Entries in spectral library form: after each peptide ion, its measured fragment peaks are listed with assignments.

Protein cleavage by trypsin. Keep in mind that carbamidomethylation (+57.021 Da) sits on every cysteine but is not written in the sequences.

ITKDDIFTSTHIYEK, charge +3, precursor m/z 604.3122
mass=129.10, height=100.0 y1-H2O
mass=130.09, height=22.4 y1-NH3
mass=136.08, height=14.6 imm(Y)
mass=142.12, height=18.1
mass=147.11, height=31.7 y1
mass=157.13, height=2.7
mass=169.10, height=2.7
mass=173.13, height=2.7
mass=177.10, height=3.4
mass=187.14, height=30.8 a2
mass=189.09, height=3.1 internal TS
mass=199.07, height=3.0
mass=201.12, height=11.0 internal DI-CO
mass=204.13, height=2.8
mass=205.10, height=9.8
mass=212.14, height=4.4 internal TK-H2O
mass=215.14, height=12.5 b2
mass=216.12, height=3.3
mass=223.16, height=3.1 internal HI-CO
mass=229.12, height=3.6 internal DI
mass=230.15, height=19.4 internal TK
mass=231.06, height=4.4 internal DD
mass=231.10, height=8.1
mass=233.17, height=3.7
mass=240.13, height=4.1
mass=241.08, height=3.0
mass=244.13, height=3.9 internal KD
mass=251.15, height=4.2 internal HI
mass=254.15, height=3.6
mass=258.14, height=12.5 y2-H2O
mass=276.16, height=10.8 y2
mass=326.15, height=4.6 internal STH
mass=341.15, height=4.0
mass=344.14, height=13.1 internal DDI
mass=359.16, height=4.4 internal KDD
mass=427.19, height=9.1 internal TSTH
mass=439.22, height=36.4 y3
mass=458.26, height=2.8 b4
mass=460.20, height=8.9 internal TKDD
mass=471.19, height=3.2
mass=472.24, height=3.3 internal KDDI
mass=512.29, height=3.0
mass=540.28, height=8.6
mass=545.29, height=3.7
mass=552.30, height=18.8 y4
mass=555.28, height=3.3 b5-H2O
mass=573.29, height=15.5 b5
mass=619.31, height=3.2
mass=658.37, height=3.1 a6
mass=664.37, height=3.4
mass=668.36, height=3.1 b6-H2O
mass=674.29, height=4.5
mass=686.38, height=14.9 b6
mass=687.36, height=9.2
mass=689.36, height=18.6 y5
mass=703.34, height=7.1
mass=720.36, height=8.5
mass=790.41, height=10.1 y6
mass=877.44, height=26.4 y7
mass=892.51, height=2.9
mass=915.50, height=3.0
mass=978.49, height=32.4 y8
mass=1125.56, height=20.0 y9
mass=1468.71, height=7.8 y12
Estimated confidence: 0.99

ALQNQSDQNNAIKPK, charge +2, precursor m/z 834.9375
mass=129.10, height=25.7 y1-H2O
mass=147.11, height=8.0 y1
mass=157.13, height=23.4 a2
mass=185.13, height=17.2 b2
mass=202.16, height=2.3
mass=226.08, height=7.9
mass=226.15, height=21.4 y2-H2O
mass=242.15, height=6.6 internal LQ
mass=243.11, height=14.2 internal QN
mass=244.17, height=100.0 y2
mass=300.13, height=2.9 internal NNA
mass=313.19, height=17.4 b3
mass=353.16, height=2.4
mass=354.14, height=6.9
mass=354.25, height=7.3 y3-H2O
mass=371.17, height=5.5 internal QNQ
mass=372.26, height=54.3 y3
mass=410.20, height=5.1 b4-NH3
mass=427.23, height=9.8 b4
mass=444.26, height=4.9
mass=445.17, height=2.6 internal NQSD
mass=485.35, height=8.7 y4
mass=538.26, height=4.9 b5-NH3
mass=543.21, height=2.7
mass=549.32, height=2.5
mass=555.29, height=12.7 b5
mass=556.38, height=7.4 y5
mass=573.23, height=2.2
mass=630.25, height=4.1
mass=670.43, height=6.0 y6
mass=678.85, height=7.1 y12²⁺
mass=725.36, height=5.8
mass=725.85, height=7.4
mass=726.34, height=6.6
mass=733.87, height=13.7 y13-H2O²⁺
mass=734.37, height=25.0 y13-NH3²⁺
mass=741.27, height=4.3
mass=742.88, height=8.0 y13²⁺
mass=743.36, height=6.0
mass=784.47, height=11.8 y7
mass=799.42, height=6.6 y14²⁺
mass=804.90, height=2.8
mass=817.92, height=2.4
mass=826.42, height=14.1 precursor-NH3²⁺
mass=895.50, height=7.5 y8-NH3
mass=912.52, height=21.0 y8
mass=966.35, height=5.5
mass=983.38, height=7.5
mass=1027.56, height=18.4 y9
mass=1096.46, height=4.8 b10-NH3
mass=1097.57, height=5.1 y10-NH3
mass=1113.51, height=2.5
mass=1114.59, height=45.4 y10
mass=1150.49, height=4.7
mass=1167.51, height=5.6 b11-NH3
mass=1184.54, height=8.7 b11
mass=1225.61, height=10.7 y11-NH3
mass=1226.63, height=4.5
mass=1242.65, height=18.0 y11
mass=1263.55, height=2.3
mass=1280.58, height=7.7 b12-NH3
mass=1339.67, height=9.7 y12-NH3
mass=1340.65, height=4.9
mass=1356.69, height=28.2 y12
Estimated confidence: 0.99

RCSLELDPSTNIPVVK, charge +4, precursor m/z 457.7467
mass=126.26, height=5.0
mass=129.09, height=6.1
mass=129.10, height=57.0 y1-H2O
mass=130.05, height=8.5
mass=130.09, height=17.5 y1-NH3
mass=136.08, height=48.7
mass=139.09, height=6.3
mass=139.71, height=6.1
mass=143.12, height=41.2
mass=147.11, height=52.3 y1
mass=159.06, height=83.3
mass=159.08, height=6.2 b2²⁺
mass=163.13, height=8.4
mass=167.06, height=12.4
mass=168.95, height=6.8
mass=169.13, height=21.8 internal PV-CO
mass=172.54, height=6.6
mass=185.09, height=14.1 internal PS
mass=197.13, height=65.5 internal PV
mass=199.18, height=15.0
mass=215.14, height=16.2 internal LE-CO
mass=227.18, height=13.4
mass=228.17, height=9.2 y2-H2O
mass=229.12, height=36.1 internal LD
mass=239.09, height=15.6
mass=243.13, height=10.2 internal LE
mass=246.18, height=47.2 y2
mass=247.72, height=9.0
mass=267.12, height=48.1
mass=296.20, height=13.4 internal PVV
mass=299.06, height=11.5
mass=331.75, height=9.0
mass=376.18, height=20.1 a3
mass=377.72, height=9.3
mass=384.66, height=10.5
mass=400.18, height=21.3 internal PSTN
mass=404.17, height=38.6 b3
mass=442.30, height=100.0 y4
mass=514.96, height=11.4
mass=517.25, height=46.8 b4
mass=519.25, height=9.2
mass=573.26, height=11.8
mass=646.30, height=71.9 b5
mass=661.95, height=10.4
mass=759.38, height=14.4 b6
mass=873.39, height=16.4
mass=874.41, height=67.8 b7
Estimated confidence: 0.99

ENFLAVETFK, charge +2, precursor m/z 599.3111
mass=84.04, height=25.0 imm(E-H2O)
mass=84.08, height=11.1 imm(K-NH3)
mass=86.10, height=47.5 imm(L/I)
mass=102.05, height=12.9 a1
mass=110.07, height=2.8
mass=120.08, height=100.0 imm(F)
mass=129.10, height=10.8 y1-H2O
mass=130.09, height=7.4 y1-NH3
mass=136.08, height=11.9
mass=143.12, height=3.2 internal AV-CO
mass=147.11, height=15.0 y1
mass=157.06, height=1.5
mass=166.05, height=2.7
mass=171.11, height=6.6 internal AV
mass=181.06, height=6.1
mass=185.13, height=1.8 internal LA
mass=199.07, height=9.8
mass=209.06, height=6.9
mass=210.33, height=1.4
mass=213.09, height=2.7
mass=216.10, height=5.3 a2
mass=221.13, height=5.9
mass=223.32, height=1.3
mass=226.08, height=26.1 b2-H2O
mass=227.07, height=2.6 b2-NH3
mass=233.16, height=11.8 internal FL-CO
mass=240.15, height=3.2
mass=244.09, height=33.8 b2
mass=244.17, height=2.7
mass=261.16, height=7.1 internal FL
mass=276.17, height=2.6 y2-H2O
mass=294.18, height=19.3 y2
mass=300.15, height=1.9 internal AVE
mass=312.15, height=2.1
mass=328.13, height=16.2
mass=332.19, height=1.9 internal FLA
mass=345.15, height=16.3
mass=356.12, height=1.7
mass=373.15, height=21.4 b3-H2O
mass=377.22, height=1.9 y3-H2O
mass=383.19, height=2.8
mass=391.16, height=6.2 b3
mass=395.23, height=20.1 y3
mass=401.20, height=3.3 internal AVET
mass=441.21, height=6.8
mass=458.24, height=2.3
mass=459.22, height=3.2
mass=469.20, height=1.8
mass=486.24, height=6.4 b4-H2O
mass=506.26, height=7.8 y4-H2O
mass=524.27, height=18.0 y4
mass=530.26, height=1.9
mass=614.28, height=2.7
mass=623.34, height=25.3 y5
mass=694.38, height=55.8 y6
mass=807.46, height=19.7 y7
mass=870.27, height=1.8
mass=954.53, height=10.6 y8
Estimated confidence: 0.99

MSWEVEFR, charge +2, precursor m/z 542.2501
mass=84.04, height=34.8 imm(E-H2O)
mass=84.08, height=28.2
mass=86.09, height=4.1
mass=86.10, height=100.0
mass=87.06, height=10.7
mass=88.04, height=3.2
mass=92.42, height=4.4
mass=101.07, height=4.4
mass=102.05, height=30.2 imm(E)
mass=104.05, height=64.7 imm(M)
mass=110.07, height=13.9
mass=115.05, height=3.7
mass=115.09, height=3.2
mass=116.07, height=2.4
mass=120.08, height=69.7 imm(F)
mass=129.10, height=18.7
mass=130.07, height=10.6
mass=130.09, height=9.0
mass=132.08, height=3.8
mass=136.08, height=11.7
mass=146.06, height=26.0
mass=147.11, height=11.4
mass=149.02, height=4.3
mass=157.13, height=2.4
mass=158.09, height=7.6 y1-NH3
mass=159.08, height=2.8
mass=159.09, height=73.4 imm(W)
mass=169.13, height=3.7
mass=170.06, height=13.5
mass=173.13, height=2.9
mass=175.12, height=12.9 y1
mass=183.11, height=2.4
mass=183.15, height=2.8
mass=187.09, height=2.3
mass=187.14, height=3.0
mass=191.09, height=23.9 a2
mass=197.13, height=2.4
mass=201.12, height=10.8 internal EV-CO
mass=216.10, height=3.7
mass=219.08, height=14.5 b2
mass=225.10, height=7.8
mass=229.12, height=7.5 internal EV
mass=243.11, height=4.3
mass=244.17, height=14.1
mass=246.12, height=13.5 internal SW-CO
mass=260.20, height=3.5
mass=274.12, height=7.8 internal SW
mass=284.19, height=4.8
mass=288.13, height=2.8 internal WE-CO
mass=299.10, height=3.0
mass=312.16, height=3.7
mass=316.13, height=9.8 internal WE
mass=322.19, height=28.9 y2
mass=403.16, height=2.9 internal SWE
mass=448.28, height=3.7
mass=451.23, height=13.5 y3
mass=502.26, height=3.3
mass=550.30, height=34.4 y4
mass=649.33, height=7.5
mass=661.33, height=8.6 y5-H2O
mass=679.34, height=48.4 y5
mass=697.36, height=3.0
mass=865.42, height=23.0 y6
mass=952.45, height=21.2 y7
Estimated confidence: 0.99